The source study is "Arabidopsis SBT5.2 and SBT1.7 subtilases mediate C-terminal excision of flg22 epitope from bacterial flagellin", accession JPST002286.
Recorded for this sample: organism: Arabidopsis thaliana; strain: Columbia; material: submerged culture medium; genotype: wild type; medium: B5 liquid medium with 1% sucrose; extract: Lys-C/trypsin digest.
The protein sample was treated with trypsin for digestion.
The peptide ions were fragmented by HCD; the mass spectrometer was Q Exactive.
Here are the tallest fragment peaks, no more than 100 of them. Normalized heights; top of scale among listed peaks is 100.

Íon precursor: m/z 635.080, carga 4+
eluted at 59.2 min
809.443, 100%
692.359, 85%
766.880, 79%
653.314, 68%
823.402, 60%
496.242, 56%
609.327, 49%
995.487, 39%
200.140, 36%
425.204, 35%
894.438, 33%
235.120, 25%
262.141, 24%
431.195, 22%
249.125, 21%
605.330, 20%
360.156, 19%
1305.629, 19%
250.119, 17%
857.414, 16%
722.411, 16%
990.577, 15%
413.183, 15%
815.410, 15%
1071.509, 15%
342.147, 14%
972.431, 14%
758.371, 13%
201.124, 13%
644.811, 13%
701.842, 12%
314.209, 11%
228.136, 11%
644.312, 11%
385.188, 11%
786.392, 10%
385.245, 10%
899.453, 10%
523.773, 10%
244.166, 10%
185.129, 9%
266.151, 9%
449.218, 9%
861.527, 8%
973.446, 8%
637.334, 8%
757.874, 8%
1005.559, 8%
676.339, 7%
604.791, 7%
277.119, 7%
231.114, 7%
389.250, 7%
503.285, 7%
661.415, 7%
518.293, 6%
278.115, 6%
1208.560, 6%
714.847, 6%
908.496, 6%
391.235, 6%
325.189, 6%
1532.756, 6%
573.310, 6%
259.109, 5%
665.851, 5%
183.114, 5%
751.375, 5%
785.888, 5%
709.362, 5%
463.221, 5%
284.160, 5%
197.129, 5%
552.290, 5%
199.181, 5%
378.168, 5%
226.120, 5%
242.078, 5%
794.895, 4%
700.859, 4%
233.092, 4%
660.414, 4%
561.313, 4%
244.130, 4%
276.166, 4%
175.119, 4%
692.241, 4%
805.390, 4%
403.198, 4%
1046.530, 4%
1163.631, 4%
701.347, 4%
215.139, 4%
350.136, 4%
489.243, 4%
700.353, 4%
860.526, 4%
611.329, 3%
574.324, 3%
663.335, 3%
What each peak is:
262.14 → y2+ +DK
425.20 → y3+ +Y
496.24 → y4+ +A
609.33 → y5+ +I
722.41 → y6+ +L
809.44 → y7+ +S
908.50 → y8+ +V
1005.56 → y9+ +P
503.29 → y9++
228.14 → b2+ +NL
325.19 → b3+ +P
561.31 → b5+ +HV
676.34 → b6+ +D
1046.53 → b9+ +VRD
523.77 → b9++
573.31 → b10++ +V
637.33 → b11++ +Q
665.85 → b12++ +G
709.36 → b13++ +S
1532.76 → b14+ +D
766.88 → b14++
815.41 → b15++ +P
244.13 → y2-H2O+
552.29 → y10-NH3++
794.90 → y15-H2O++
758.37 → b7-NH3+
700.35 → b13-H2O++
700.86 → b13-NH3++
757.87 → b14-H2O++
899.45 → b17-H2O++
200.14 → a2+
266.15 → internal PVS-H2O
284.16 → internal PVS
314.21 → internal SLI
350.14 → internal AYD
385.25 → internal SLIA
449.22 → internal PHVD
463.22 → internal IAYD
Candidate: NLPHVDVRDVQGSDPVSLIAYDK
Est. probability: 0.99
Alternative assignments: none found
Calculated monoisotopic mass: 2536.2922 Da
Matched intensity: 44%
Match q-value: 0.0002
Neutral mass: 2536.291 Da
Order taken from the database: N1-L2, H4-V5, V7-D9, D22-K23